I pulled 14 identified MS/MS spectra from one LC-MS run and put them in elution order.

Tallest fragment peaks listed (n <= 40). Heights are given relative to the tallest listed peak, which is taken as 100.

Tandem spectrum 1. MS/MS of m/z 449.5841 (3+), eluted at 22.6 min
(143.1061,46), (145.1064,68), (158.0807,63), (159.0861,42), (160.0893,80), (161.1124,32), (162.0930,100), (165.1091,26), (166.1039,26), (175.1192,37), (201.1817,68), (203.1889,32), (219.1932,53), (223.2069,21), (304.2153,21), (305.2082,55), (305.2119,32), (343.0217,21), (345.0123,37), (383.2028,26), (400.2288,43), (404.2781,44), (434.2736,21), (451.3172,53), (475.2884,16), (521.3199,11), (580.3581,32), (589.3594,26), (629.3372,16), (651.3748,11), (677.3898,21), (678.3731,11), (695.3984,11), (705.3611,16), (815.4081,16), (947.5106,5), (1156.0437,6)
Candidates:
1) (itraq8)-VQGETQPQR (prob. 0.99)
Mass error: +3.6 ppm
Bond coverage: 6 of 8
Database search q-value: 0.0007
Species: Homo sapiens
Order not fixed by the main ion series: T5-Q6, P7-Q8
Peak identities:
y1: 175.1192
y3: 400.2288
y5: 629.3372
y7: 815.4081
b1: 404.2781
b3: 589.3594
b6: 947.5106
y3-NH3: 383.2028
whole tag: 305.2119

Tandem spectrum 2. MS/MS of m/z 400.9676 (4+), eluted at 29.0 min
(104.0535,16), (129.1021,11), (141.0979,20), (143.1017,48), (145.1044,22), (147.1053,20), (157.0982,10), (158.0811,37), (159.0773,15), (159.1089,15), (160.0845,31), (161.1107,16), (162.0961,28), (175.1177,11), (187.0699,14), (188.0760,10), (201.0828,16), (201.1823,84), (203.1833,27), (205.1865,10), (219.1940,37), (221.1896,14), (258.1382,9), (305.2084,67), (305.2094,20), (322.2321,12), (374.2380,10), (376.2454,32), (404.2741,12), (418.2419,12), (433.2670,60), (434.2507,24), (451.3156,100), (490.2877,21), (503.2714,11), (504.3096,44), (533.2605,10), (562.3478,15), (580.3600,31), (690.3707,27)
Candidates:
1) (itraq8)-QAADAEMEK(itraq8) (prob. 0.99)
Mass error: +1.6 ppm
Bond coverage: 5 of 8
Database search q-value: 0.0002
Species: Homo sapiens
Order not fixed by the main ion series: A3-D4, A5-M7
Peak identities:
y1: 451.3156
y2: 580.3600
b1: 433.2670
b2: 504.3096
b4: 690.3707
y2-H2O: 562.3478
imm(M): 104.0535
whole tag: 305.2094

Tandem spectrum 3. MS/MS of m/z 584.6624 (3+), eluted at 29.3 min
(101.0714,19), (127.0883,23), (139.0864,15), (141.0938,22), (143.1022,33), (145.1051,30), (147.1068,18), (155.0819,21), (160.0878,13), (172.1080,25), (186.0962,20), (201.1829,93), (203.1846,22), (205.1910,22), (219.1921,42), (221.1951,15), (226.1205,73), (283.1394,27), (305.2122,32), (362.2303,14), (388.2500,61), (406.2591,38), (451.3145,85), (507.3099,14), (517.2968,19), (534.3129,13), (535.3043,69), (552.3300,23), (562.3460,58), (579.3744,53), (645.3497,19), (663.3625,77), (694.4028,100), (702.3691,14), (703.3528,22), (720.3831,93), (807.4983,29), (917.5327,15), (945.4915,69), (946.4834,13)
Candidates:
1) (itraq8)-TEQGPQIDQK(itraq8) (prob. 0.99)
Mass error: -1.2 ppm
Bond coverage: 8 of 9
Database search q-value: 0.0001
Species: Homo sapiens
Order not fixed by the main ion series: P5-Q6
Peak identities:
y1: 451.3145
y2: 579.3744
y3: 694.4028
y4: 807.4983
b1: 406.2591
b2: 535.3043
b3: 663.3625
b4: 720.3831
b6: 945.4915
y2-NH3: 562.3460
y5-H2O: 917.5327
b2-H2O: 517.2968
b3-H2O: 645.3497
b4-H2O: 702.3691
b4-NH3: 703.3528
a2: 507.3099
int GP: 155.0819
int PQ: 226.1205
int QGP: 283.1394
imm(Q): 101.0714
whole tag: 305.2122

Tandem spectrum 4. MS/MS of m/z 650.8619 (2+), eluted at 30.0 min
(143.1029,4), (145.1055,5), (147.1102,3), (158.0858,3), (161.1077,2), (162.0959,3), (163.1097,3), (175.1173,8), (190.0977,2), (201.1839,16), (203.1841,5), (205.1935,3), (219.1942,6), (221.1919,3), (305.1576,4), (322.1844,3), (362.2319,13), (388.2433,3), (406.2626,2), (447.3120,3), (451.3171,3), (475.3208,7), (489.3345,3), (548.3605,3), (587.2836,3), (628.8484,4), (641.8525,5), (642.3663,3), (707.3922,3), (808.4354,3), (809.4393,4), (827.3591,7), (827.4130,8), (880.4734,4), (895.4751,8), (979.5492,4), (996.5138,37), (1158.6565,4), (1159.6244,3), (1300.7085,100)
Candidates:
1) (itraq8)-TSTSQAVFR (prob. 0.99)
Mass error: +0.2 ppm
Bond coverage: 7 of 8
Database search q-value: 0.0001
Species: Homo sapiens
Order not fixed by the main ion series: S4-Q5
Peak identities:
y1: 175.1173
y2: 322.1844
y6: 707.3922
y7: 808.4354
y8: 895.4751
b1: 406.2626
b5: 809.4393
b6: 880.4734
b7: 979.5492
y2-NH3: 305.1576
precursor-H2O++: 641.8525

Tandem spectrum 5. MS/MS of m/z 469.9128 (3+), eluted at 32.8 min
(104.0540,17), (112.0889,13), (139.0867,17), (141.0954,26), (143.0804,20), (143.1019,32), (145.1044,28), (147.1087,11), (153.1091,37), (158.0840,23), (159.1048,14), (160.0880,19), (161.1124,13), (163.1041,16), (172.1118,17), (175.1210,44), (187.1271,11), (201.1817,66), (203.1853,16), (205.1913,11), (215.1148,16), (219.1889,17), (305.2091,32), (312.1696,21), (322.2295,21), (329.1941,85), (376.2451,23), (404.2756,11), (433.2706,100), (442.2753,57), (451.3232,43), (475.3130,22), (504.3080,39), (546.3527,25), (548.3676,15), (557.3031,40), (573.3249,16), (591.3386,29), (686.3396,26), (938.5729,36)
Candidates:
1) (itraq8)-QASMEDIPGR (prob. 0.99)
Mass error: +2.5 ppm
Bond coverage: 8 of 9
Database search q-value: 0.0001
Species: Homo sapiens
Order not fixed by the main ion series: P8-G9
Peak identities:
y1: 175.1210
y3: 329.1941
y4: 442.2753
y5: 557.3031
y6: 686.3396
b1: 433.2706
b2: 504.3080
b3: 591.3386
y2-NH3: 215.1148
y3-NH3: 312.1696
b3-H2O: 573.3249
imm(M): 104.0540

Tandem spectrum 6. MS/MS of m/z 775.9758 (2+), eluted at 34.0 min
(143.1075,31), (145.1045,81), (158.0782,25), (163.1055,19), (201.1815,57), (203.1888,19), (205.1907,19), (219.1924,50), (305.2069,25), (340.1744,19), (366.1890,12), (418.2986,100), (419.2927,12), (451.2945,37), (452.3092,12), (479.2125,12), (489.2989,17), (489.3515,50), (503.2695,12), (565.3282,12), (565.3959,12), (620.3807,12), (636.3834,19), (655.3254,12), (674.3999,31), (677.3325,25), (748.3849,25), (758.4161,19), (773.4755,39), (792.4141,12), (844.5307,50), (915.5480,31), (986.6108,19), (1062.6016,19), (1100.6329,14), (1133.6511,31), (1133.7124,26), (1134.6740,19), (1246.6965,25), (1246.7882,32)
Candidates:
1) (itraq8)-IAGQVAAANK(itraq8) (prob. 0.99)
Mass error: -2.0 ppm
Bond coverage: 7 of 9
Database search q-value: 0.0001
Species: Homo sapiens
Order not fixed by the main ion series: G3-V5
Peak identities:
y8: 1062.6016
y9: 1133.6511
b1: 418.2986
b5: 773.4755
b6: 844.5307
b7: 915.5480
b8: 986.6108
b9: 1100.6329

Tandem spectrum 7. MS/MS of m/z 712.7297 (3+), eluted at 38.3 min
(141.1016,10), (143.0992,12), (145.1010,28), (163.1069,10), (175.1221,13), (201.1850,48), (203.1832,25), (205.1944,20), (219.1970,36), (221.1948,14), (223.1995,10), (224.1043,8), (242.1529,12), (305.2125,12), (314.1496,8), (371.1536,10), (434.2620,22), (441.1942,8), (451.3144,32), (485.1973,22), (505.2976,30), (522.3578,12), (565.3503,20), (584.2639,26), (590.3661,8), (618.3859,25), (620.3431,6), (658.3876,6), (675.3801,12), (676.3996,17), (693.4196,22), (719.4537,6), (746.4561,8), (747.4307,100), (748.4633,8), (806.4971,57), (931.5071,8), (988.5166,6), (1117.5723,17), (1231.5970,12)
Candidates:
1) (itraq8)-EALEPSGENVIQNK(itraq8) (prob. 0.99)
Mass error: -0.5 ppm
Bond coverage: 12 of 13
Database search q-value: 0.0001
Species: Homo sapiens
Order not fixed by the main ion series: P5-S6
Peak identities:
y1: 451.3144
y2: 565.3503
y3: 693.4196
y4: 806.4971
b1: 434.2620
b2: 505.2976
b3: 618.3859
b4: 747.4307
b6: 931.5071
b7: 988.5166
b8: 1117.5723
b9: 1231.5970
y3-NH3: 676.3996
int EPSG: 371.1536
int PSGEN: 485.1973
whole tag: 305.2125

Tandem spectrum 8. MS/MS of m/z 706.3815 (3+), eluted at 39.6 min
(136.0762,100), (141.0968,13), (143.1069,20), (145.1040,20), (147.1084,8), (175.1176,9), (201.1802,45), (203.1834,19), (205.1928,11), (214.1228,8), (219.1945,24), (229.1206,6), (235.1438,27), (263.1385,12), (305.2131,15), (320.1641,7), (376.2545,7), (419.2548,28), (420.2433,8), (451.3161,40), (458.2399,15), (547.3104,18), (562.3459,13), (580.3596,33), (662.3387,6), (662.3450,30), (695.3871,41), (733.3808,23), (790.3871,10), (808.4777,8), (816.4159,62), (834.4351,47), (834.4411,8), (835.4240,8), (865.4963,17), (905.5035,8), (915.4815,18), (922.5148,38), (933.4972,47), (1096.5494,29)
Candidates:
1) (itraq8)-NQDATVYVGGLDEK(itraq8) (prob. 0.99)
Mass error: -1.7 ppm
Bond coverage: 13 of 13
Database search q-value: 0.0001
Species: Homo sapiens
Order not fixed by the main ion series: none
Peak identities:
y1: 451.3161
y2: 580.3596
y3: 695.3871
y4: 808.4777
y5: 865.4963
y6: 922.5148
b1: 419.2548
b2: 547.3104
b3: 662.3387
b4: 733.3808
b5: 834.4351
b6: 933.4972
b7: 1096.5494
y2-H2O: 562.3459
y6-NH3: 905.5035
b5-H2O: 816.4159
b6-H2O: 915.4815
int VY-CO: 235.1438
int VY: 263.1385
imm(Y): 136.0762
whole tag: 305.2131

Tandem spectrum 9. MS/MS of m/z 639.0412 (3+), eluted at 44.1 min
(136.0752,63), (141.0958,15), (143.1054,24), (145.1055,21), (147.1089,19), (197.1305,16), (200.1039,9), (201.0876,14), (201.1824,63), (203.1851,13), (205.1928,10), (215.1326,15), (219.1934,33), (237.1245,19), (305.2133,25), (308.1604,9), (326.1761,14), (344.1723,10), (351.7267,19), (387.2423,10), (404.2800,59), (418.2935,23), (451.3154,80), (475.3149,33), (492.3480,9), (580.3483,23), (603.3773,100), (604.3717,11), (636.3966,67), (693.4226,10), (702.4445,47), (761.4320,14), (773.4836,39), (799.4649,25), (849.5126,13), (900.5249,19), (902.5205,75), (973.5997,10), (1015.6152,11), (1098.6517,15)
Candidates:
1) (itraq8)-VAQVAEITYGQK(itraq8) (prob. 0.99)
Mass error: -0.9 ppm
Bond coverage: 10 of 11
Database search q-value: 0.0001
Species: Homo sapiens
Order not fixed by the main ion series: G10-Q11
Peak identities:
y1: 451.3154
y3: 636.3966
y4: 799.4649
y5: 900.5249
b1: 404.2800
b2: 475.3149
b3: 603.3773
b4: 702.4445
b5: 773.4836
b6: 902.5205
b7: 1015.6152
b8-H2O: 1098.6517
int AQ: 200.1039
int AE: 201.0876
imm(Y): 136.0752
whole tag: 305.2133

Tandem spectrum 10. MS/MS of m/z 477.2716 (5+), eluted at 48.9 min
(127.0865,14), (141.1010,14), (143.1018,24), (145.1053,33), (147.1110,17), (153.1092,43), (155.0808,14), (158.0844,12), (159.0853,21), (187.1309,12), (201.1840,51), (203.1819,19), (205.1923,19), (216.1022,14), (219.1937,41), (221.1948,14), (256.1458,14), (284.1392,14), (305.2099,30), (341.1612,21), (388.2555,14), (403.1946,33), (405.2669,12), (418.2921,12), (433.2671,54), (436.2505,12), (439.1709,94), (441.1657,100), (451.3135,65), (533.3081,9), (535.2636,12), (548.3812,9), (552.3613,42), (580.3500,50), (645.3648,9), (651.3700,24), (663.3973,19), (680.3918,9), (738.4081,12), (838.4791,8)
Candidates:
1) (itraq8)-QFASQANVVGPWIQTK(itraq8) (prob. 0.90)
Mass error: -4.2 ppm
Bond coverage: 5 of 15
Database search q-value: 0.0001
Species: Homo sapiens
Order not fixed by the main ion series: F2-A3, Q5-Q14
Peak identities:
y1: 451.3135
y2: 552.3613
b1: 433.2671
b3: 651.3700
b4: 738.4081
y3-NH3: 663.3973
whole tag: 305.2099

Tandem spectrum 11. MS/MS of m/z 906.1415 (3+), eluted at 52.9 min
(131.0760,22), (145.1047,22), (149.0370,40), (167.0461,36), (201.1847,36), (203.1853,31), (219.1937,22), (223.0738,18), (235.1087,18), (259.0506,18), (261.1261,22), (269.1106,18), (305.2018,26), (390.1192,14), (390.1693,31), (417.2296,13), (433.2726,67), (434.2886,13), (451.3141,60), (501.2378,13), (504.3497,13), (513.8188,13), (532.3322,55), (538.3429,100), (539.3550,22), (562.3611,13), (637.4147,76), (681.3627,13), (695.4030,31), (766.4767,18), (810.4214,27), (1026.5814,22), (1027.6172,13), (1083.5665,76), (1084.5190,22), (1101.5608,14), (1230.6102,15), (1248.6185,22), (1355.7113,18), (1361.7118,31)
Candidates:
1) (itraq8)-QVYDGFSFIGNTGPYEVSK(itraq8) (prob. 0.99)
Mass error: +0.8 ppm
Bond coverage: 11 of 18
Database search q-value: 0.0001
Species: Homo sapiens
Order not fixed by the main ion series: G5-S7, G10-G13, P14-E16
Peak identities:
y1: 451.3141
y2: 538.3429
y3: 637.4147
y6: 1026.5814
y10: 1355.7113
b1: 433.2726
b2: 532.3322
b3: 695.4030
b4: 810.4214
b7: 1101.5608
b8: 1248.6185
b9: 1361.7118
y1-NH3: 434.2886
b7-NH3: 1084.5190
b8-H2O: 1230.6102
a2: 504.3497
int FS: 235.1087

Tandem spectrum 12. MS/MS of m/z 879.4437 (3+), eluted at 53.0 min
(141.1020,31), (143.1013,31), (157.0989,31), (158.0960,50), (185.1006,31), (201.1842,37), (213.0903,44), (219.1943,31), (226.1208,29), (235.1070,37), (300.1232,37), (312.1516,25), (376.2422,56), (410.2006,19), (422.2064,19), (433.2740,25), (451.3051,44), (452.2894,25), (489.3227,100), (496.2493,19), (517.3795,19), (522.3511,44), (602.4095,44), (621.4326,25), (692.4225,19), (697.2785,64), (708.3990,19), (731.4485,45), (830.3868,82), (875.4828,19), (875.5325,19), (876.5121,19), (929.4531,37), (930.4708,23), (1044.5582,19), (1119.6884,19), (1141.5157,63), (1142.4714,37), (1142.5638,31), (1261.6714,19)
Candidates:
1) (itraq8)-ALIESGLGTDFSPDVGYNGYTR (prob. 0.90)
Mass error: +0.8 ppm
Bond coverage: 9 of 21
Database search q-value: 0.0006
Species: Homo sapiens
Order not fixed by the main ion series: S5-D10, F11-S12, P13-D14, G16-N18, G19-R22
Peak identities:
y4: 496.2493
y7: 830.3868
y8: 929.4531
y10: 1141.5157
b1: 376.2422
b2: 489.3227
b3: 602.4095
b4: 731.4485
b10: 1261.6714
y3-NH3: 422.2064
int PDV: 312.1516

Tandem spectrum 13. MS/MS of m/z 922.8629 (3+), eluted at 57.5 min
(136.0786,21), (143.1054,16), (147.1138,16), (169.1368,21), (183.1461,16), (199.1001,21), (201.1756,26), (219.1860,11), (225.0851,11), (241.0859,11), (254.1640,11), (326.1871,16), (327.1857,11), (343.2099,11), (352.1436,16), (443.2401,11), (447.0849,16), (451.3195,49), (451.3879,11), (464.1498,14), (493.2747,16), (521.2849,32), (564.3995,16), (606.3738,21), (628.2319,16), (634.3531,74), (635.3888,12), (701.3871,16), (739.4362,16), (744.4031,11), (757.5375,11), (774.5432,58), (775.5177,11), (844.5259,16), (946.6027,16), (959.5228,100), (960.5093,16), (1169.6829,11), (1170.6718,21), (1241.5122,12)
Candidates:
1) (itraq8)-SELPLDPLPVPTEEGNPLLK(itraq8) (prob. 0.90)
Mass error: -0.3 ppm
Bond coverage: 7 of 19
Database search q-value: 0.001
Species: Homo sapiens
Order not fixed by the main ion series: S1-E2, L3-D6, P7-L8, P9-V10, P11-N16, P17-L18
Peak identities:
y1: 451.3195
y2: 564.3995
y4: 774.5432
y10++: 701.3871
b2: 521.2849
b6: 959.5228
b8: 1169.6829
a3: 606.3738

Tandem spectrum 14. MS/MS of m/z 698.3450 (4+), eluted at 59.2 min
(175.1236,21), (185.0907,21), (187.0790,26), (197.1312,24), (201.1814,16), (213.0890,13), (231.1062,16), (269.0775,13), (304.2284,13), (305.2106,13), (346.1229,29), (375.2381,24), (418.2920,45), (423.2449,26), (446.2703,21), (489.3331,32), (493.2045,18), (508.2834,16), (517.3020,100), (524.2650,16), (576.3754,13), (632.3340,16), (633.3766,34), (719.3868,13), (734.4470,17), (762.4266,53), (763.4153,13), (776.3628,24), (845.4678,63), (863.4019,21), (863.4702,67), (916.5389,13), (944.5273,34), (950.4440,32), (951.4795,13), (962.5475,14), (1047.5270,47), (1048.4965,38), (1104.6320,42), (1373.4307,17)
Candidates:
1) (itraq8)-LASGETVAAFC(mmts)LTEPSSGSDAASIR (prob. 0.99)
Mass error: -0.3 ppm
Bond coverage: 14 of 24
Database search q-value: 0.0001
Species: Homo sapiens
Order not fixed by the main ion series: F10-E14, S16-S19, S23-R25
Peak identities:
y3: 375.2381
y4: 446.2703
y5: 517.3020
y6: 632.3340
y10: 950.4440
y11: 1047.5270
y11++: 524.2650
b1: 418.2920
b2: 489.3331
b3: 576.3754
b4: 633.3766
b5: 762.4266
b6: 863.4702
b7: 962.5475
b9: 1104.6320
b6-H2O: 845.4678
b7-H2O: 944.5273
int PS: 185.0907
whole tag: 305.2106

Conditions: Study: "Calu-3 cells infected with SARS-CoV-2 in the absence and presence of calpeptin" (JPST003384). Organism of origin: Homo sapiens. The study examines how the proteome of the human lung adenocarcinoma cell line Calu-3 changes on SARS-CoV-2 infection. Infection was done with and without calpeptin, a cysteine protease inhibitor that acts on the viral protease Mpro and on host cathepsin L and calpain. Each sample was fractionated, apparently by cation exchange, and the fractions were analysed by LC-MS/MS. Recorded for this sample: strain: Calu-3; material: cells. Proteins were cut into peptides with trypsin. Analysis was carried out on TripleTOF 5600.